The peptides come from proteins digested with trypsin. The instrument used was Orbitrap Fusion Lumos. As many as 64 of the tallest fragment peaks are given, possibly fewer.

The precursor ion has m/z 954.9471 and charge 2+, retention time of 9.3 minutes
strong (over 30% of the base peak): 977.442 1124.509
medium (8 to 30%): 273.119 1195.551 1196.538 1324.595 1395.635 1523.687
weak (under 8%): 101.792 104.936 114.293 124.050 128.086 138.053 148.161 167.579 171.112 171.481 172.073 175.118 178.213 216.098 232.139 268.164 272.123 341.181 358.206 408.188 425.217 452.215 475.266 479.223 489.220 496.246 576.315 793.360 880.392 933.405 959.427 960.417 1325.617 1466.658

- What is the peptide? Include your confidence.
  TNGLGAAEAFPSGC[Carbamidomethyl]TATAGR
Probability: 99%

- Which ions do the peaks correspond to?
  [(171.112, "int(GL)"), (172.073, "int(NG)"), (175.118, "y1"), (216.098, "b2"), (232.139, "y2"), (272.123, "int(AAE)"), (273.119, "b3"), (425.217, "b5-H2O"), (475.266, "y5"), (489.220, "y10²⁺"), (496.246, "b6-H2O"), (576.315, "y6"), (793.360, "y8"), (880.392, "y9"), (959.427, "y10-H2O"), (960.417, "y10-NH3"), (977.442, "y10"), (1124.509, "y11"), (1195.551, "y12"), (1324.595, "y13"), (1395.635, "y14"), (1466.658, "y15"), (1523.687, "y16")]